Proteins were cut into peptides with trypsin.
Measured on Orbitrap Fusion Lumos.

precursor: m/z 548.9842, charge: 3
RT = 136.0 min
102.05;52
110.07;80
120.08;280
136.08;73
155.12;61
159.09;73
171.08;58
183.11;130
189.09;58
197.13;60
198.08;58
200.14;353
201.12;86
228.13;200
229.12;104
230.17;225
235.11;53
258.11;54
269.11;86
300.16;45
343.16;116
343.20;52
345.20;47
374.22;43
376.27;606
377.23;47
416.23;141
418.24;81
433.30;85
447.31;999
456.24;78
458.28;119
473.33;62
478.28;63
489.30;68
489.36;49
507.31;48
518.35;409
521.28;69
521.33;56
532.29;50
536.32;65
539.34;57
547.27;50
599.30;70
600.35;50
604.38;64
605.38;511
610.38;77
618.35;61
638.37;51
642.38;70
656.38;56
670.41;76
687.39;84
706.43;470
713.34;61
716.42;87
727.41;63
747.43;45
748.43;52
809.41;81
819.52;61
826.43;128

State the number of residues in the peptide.
Residues: 14.

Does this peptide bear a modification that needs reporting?
Yes, it carries a TMT 6/10/11-plex tag on K14.

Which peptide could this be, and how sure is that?
NLDLLEGAITSAAK[TMT6plex]
Estimated probability: 99%

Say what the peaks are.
[(447.31, "y2"), (376.27, "y1"), (605.38, "y4"), (706.43, "y5"), (518.35, "y3"), (200.14, "a2"), (230.17, "whole tag"), (228.13, "b2"), (826.43, "b8"), (343.16, "b3"), (229.12, "internal-LD"), (201.12, "internal-LD-CO"), (809.41, "b8-NH3"), (456.24, "b4"), (819.52, "y6"), (189.09, "internal-TS"), (171.08, "internal-TS-H2O"), (258.11, "internal-EGA"), (343.20, "internal-GAIT"), (102.05, "E immonium"), (300.16, "internal-LEG")]